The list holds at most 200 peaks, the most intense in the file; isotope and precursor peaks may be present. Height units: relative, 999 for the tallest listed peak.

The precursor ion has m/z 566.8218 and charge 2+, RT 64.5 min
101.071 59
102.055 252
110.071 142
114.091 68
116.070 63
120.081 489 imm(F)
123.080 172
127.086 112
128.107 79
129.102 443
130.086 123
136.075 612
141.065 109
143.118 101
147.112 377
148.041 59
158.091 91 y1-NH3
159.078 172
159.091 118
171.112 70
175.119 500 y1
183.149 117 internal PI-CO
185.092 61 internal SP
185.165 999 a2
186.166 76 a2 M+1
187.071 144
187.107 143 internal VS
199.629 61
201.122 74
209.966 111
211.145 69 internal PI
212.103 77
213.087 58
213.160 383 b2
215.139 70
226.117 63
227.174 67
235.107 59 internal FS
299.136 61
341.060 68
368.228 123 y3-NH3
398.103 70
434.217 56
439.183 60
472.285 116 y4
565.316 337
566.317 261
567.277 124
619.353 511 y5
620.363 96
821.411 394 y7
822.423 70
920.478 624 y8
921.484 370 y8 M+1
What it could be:
1) IVVSDFSPIR: firm
Modifications: none
Matched intensity: 50%
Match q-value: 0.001
Order taken from the database: I1-V2, S4-D5, S7-I9

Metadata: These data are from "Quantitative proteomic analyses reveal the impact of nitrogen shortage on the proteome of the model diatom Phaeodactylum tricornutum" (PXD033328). The sample comes from Phaeodactylum tricornutum. Sample conditions: strain: Pt1 CCMP2561; material: cells; time: 7 days. Enzyme used for proteolysis: trypsin. Instrument = Q Exactive HF; fragmentation = HCD.